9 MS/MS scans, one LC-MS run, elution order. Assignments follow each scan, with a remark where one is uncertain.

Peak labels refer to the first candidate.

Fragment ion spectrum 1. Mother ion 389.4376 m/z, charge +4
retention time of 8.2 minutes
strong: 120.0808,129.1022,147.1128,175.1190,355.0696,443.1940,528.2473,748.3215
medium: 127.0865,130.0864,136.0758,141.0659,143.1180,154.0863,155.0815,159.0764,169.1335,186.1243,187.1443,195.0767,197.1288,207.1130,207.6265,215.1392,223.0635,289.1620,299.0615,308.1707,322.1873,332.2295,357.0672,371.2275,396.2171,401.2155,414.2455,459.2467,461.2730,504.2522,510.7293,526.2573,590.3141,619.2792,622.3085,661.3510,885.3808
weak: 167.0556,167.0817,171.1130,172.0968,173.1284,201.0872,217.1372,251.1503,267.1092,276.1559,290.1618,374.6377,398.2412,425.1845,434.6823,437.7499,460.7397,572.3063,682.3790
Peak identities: 175.1190 is y1 +R | 401.2155 is y3 +PE | 748.3215 is y6 +MES | 885.3808 is y7 +H | 443.1940 is y7++ | 528.2473 is y9++ +VA | 434.6823 is y7-NH3++ | 186.1243 is a2 | 308.1707 is VAH internal
Candidate peptides: {"NVGMPVAHMESPER isolated at M+1": "tentative, 60%"}

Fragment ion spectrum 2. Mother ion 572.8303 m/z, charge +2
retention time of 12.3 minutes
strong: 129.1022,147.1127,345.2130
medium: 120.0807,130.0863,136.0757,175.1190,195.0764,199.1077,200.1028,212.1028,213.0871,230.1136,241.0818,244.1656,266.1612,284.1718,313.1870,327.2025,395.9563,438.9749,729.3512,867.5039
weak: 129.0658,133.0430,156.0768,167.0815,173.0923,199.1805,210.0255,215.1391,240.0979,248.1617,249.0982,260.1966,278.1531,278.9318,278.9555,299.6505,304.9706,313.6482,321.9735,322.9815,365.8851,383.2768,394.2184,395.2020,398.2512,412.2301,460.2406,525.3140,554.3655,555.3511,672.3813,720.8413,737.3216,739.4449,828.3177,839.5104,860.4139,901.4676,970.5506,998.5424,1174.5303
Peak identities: 147.1127 is y1 +K | 278.1531 is y2 +M | 383.2768 is b3 +LIR | 739.4449 is b7 | 867.5039 is b8 +Q | 998.5424 is b9 +M | 129.1022 is y1-H2O | 130.0863 is y1-NH3 | 199.1805 is a2 | 839.5104 is a8 | 970.5506 is a9
Candidate peptides: {"LIRPTASQMK": "fair, 70%"}

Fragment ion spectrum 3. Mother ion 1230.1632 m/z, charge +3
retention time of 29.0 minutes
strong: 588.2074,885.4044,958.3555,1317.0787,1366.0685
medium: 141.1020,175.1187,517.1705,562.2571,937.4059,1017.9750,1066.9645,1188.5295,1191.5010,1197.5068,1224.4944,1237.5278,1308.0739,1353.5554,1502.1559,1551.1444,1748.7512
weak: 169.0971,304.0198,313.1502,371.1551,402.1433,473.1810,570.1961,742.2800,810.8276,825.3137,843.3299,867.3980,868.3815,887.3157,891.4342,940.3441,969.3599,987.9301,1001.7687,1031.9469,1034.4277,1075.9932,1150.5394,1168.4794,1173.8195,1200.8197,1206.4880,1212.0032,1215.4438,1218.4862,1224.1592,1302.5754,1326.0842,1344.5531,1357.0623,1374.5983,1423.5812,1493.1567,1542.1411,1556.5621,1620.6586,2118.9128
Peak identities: 175.1187 is y1 +R | 562.2571 is y5 | 885.4044 is y8 +PPE | 1620.6586 is y15 | 810.8276 is y15++ | 937.4059 is y17++ +PR | 987.9301 is y18++ +T | 1066.9645 is y20++ +AS | 1237.5278 is y23++ +PED | 1366.0685 is y25++ +PC[Carbamidomethyl] | 1423.5812 is y26++ +D | 1551.1444 is y29++ +PGT | 1206.4880 is y34+++ | 169.0971 is b2 +AP | 313.1502 is b4 +GS | 473.1810 is b5 +C[Carbamidomethyl] | 588.2074 is b6 +D | 742.2800 is b8 +PG | 843.3299 is b9 +T | 958.3555 is b10 +D | 1215.4438 is b12 +PC[Carbamidomethyl] | 1556.5621 is b15 +PED | 867.3980 is y8-H2O | 868.3815 is y8-NH3 | 1017.9750 is y20-H3PO4++ | 1188.5295 is y23-H3PO4++ | 1317.0787 is y25-H3PO4++ | 1357.0623 is y25-H2O++ | 1374.5983 is y26-H3PO4++ | 1502.1559 is y29-H3PO4++ | 1542.1411 is y29-H2O++ | 570.1961 is b6-H2O | 825.3137 is b9-H2O | 940.3441 is b10-H2O | 1353.5554 is b27-H3PO4++ | 141.1020 is a2 | 1197.5068 is p-H3PO4+++ | 1224.1592 is p-H2O+++ | 1224.4944 is p-NH3+++ | 371.1551 is DPGT internal | 402.1433 is PGSC[Carbamidomethyl] internal | 517.1705 is PGSC[Carbamidomethyl]D internal
Candidate peptides: {"APGSC[Carbamidomethyl]DPGTDPC[Carbamidomethyl]PEDASTPRPPEASSS[Phospho]PPEGSQDR": "tentative, 55%", "APGSC[Carbamidomethyl]DPGTDPC[Carbamidomethyl]PEDASTPRPPEAS[Phospho]SSPPEGSQDR": "speculative, 20%", "APGSC[Carbamidomethyl]DPGTDPC[Carbamidomethyl]PEDASTPRPPEASS[Phospho]SPPEGSQDR": "speculative, 10%"}
The site of the modification is ambiguous.

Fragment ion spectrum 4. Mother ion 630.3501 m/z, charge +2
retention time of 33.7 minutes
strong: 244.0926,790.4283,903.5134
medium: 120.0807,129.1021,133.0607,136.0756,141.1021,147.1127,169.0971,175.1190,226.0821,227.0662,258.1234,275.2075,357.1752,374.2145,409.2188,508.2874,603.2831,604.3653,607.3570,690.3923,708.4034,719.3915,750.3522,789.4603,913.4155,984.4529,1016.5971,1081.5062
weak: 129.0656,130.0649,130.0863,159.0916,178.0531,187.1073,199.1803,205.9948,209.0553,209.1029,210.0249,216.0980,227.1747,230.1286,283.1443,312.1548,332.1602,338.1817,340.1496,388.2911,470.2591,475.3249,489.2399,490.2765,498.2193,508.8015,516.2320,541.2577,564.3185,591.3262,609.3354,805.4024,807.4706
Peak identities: 147.1127 is y1 +K | 275.2075 is y2 +K | 388.2911 is y3 +L | 475.3249 is y4 +S | 604.3653 is y5 +E | 719.3915 is y6 +D | 790.4283 is y7 +A | 903.5134 is y8 +L | 1016.5971 is y9 +L | 508.8015 is y9++ | 244.0926 is b2 +DQ | 357.1752 is b3 +L | 470.2591 is b4 +L | 129.1021 is y1-H2O | 130.0863 is y1-NH3 | 564.3185 is y10-NH3++ | 226.0821 is b2-H2O | 227.0662 is b2-NH3 | 340.1496 is b3-NH3 | 216.0980 is a2 | 199.1803 is LL-CO internal | 227.1747 is LL internal
Candidate peptides: {"DQLLADESLKK": "firm, 99%"}

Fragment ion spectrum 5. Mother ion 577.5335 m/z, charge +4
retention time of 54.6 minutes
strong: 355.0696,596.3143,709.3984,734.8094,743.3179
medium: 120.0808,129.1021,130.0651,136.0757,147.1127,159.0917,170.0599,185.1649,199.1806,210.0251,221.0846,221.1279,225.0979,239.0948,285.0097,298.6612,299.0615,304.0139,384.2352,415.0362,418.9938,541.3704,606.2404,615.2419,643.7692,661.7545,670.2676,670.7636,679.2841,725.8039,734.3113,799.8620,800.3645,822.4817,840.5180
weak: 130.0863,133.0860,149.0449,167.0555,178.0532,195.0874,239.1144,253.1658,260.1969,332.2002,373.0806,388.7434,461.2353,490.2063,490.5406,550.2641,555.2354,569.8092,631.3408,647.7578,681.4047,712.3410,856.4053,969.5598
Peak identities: none
Candidate peptides: no confident match

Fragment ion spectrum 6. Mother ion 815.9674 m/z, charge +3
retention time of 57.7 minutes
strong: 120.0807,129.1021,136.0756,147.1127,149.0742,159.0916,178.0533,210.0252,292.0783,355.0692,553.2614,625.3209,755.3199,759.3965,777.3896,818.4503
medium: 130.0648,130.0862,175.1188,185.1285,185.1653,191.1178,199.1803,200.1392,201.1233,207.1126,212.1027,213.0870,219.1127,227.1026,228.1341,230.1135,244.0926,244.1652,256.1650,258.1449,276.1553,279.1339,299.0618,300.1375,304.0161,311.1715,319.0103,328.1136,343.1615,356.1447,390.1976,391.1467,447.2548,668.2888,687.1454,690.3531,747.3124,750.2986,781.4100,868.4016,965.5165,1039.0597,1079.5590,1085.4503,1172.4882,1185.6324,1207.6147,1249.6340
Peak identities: 147.1127 is y1 +K | 276.1553 is y2 +E | 390.1976 is y3 +N | 553.2614 is y4 +Y | 668.2888 is y5 +D | 755.3199 is y6 +S | 868.4016 is y7 +I | 1085.4503 is y9 +GC[Carbamidomethyl] | 1172.4882 is y10 +S | 750.2986 is y13++ +PDD | 292.0783 is b2 +MC[Carbamidomethyl] | 391.1467 is b3 +V | 687.1454 is b5 +E[Cation:Fe]N | 129.1021 is y1-H2O | 130.0862 is y1-NH3 | 258.1449 is y2-H2O | 328.1136 is PDD internal | 120.0807 is immonium F | 136.0756 is immonium Y
Candidate peptides: {"MC[Carbamidomethyl]VENIFPDDSGC[Carbamidomethyl]ISDYNEK with an iron(III) ion in place of three protons (+52.911 Da) (unlocalised)": "good, 90%"}

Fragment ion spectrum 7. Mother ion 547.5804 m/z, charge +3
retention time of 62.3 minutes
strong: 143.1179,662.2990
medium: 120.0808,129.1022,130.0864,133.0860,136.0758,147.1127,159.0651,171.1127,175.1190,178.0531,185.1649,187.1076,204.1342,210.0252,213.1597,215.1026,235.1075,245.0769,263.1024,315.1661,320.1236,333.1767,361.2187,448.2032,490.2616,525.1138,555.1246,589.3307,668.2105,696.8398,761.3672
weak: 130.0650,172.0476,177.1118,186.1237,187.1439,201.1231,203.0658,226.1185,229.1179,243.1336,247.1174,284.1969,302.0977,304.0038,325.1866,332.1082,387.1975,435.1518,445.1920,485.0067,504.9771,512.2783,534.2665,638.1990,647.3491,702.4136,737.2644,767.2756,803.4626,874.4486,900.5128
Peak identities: 147.1127 is y1 +K | 204.1342 is y2 +G | 333.1767 is y3 +E | 448.2032 is y4 +D | 662.2990 is y6 +DV | 761.3672 is y7 +V | 874.4486 is y8 +L | 171.1127 is b2 +GL | 555.1246 is b5 +SD[Cation:Fe]E | 668.2105 is b6 +L | 767.2756 is b7 +V | 129.1022 is y1-H2O | 130.0864 is y1-NH3 | 186.1237 is y2-H2O | 187.1076 is y2-NH3 | 315.1661 is y3-H2O | 143.1179 is a2 | 185.1649 is LV-CO internal | 201.1231 is LS internal | 213.1597 is LV internal | 215.1026 is VD internal | 243.1336 is EL internal | 245.0769 is DE internal | 302.0977 is DEG internal
Candidate peptides: {"GLSDELVLVDVDEGK + an iron(III) ion in place of three protons (+52.911 Da) (site open)": "good, 90%"}

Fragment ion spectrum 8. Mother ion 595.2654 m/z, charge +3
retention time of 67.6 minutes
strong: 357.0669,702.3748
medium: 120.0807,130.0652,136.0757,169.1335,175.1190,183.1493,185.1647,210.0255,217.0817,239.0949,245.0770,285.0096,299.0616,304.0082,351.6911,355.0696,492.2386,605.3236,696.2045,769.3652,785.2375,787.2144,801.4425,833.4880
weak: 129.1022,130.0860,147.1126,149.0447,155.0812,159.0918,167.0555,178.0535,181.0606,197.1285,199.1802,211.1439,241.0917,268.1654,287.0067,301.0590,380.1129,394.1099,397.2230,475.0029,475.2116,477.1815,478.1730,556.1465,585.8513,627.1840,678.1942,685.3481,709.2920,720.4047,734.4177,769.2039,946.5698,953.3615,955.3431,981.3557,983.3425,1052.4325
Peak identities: 175.1190 is y1 +R | 492.2386 is y3 +WM | 605.3236 is y4 +L | 702.3748 is y5 +P | 351.6911 is y5++ | 801.4425 is y6 +V | 245.0770 is b2 +DE | 556.1465 is b5 +SAE[Cation:Al] | 627.1840 is b6 +A | 787.2144 is b7 +C[Carbamidomethyl] | 983.3425 is b9 +PV | 475.2116 is y3-NH3 | 685.3481 is y5-NH3 | 769.2039 is b7-H2O | 217.0817 is a2 | 955.3431 is a9 | 397.2230 is PLW internal | 159.0918 is immonium W
Candidate peptides: {"DESAEAC[Carbamidomethyl]PVVPLWMR + an aluminium ion in place of three protons (+23.958 Da) (site open)": "good, 90%"}

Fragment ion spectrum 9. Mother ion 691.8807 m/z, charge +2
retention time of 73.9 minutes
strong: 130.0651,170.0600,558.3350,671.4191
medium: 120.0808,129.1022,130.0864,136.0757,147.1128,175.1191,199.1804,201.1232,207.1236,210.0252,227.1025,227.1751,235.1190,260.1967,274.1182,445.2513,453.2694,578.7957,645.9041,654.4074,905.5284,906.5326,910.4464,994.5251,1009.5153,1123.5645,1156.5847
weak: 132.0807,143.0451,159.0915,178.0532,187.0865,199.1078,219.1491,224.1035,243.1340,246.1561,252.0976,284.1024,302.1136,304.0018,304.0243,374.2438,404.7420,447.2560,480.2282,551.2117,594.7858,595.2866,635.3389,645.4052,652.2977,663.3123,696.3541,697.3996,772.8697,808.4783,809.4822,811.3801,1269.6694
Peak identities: 147.1128 is y1 +K | 260.1967 is y2 +L | 696.3541 is y6 | 811.3801 is y7 +D | 910.4464 is y8 +V | 1009.5153 is y9 +V | 1156.5847 is y10 +F | 578.7957 is y10++ | 1269.6694 is y11 +L | 635.3389 is y11++ | 227.1751 is b2 +IL | 374.2438 is b3 +F | 994.5251 is b9 | 1123.5645 is b10 +E | 129.1022 is y1-H2O | 130.0864 is y1-NH3 | 199.1804 is a2 | 120.0808 is immonium F
Candidate peptides: {"ILFVVDGLDELK and a sodium ion in place of a proton (+21.982 Da), position not fixed by the fragments": "good, 90%"}

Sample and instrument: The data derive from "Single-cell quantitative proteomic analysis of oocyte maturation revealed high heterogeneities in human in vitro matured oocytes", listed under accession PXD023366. Species: Homo sapiens. Sample details: material: oocyte (single cell); time: metaphase II; treatment: in vitro maturation. The protease used was trypsin. The spectra come from Q Exactive HF, and fragmentation was by HCD.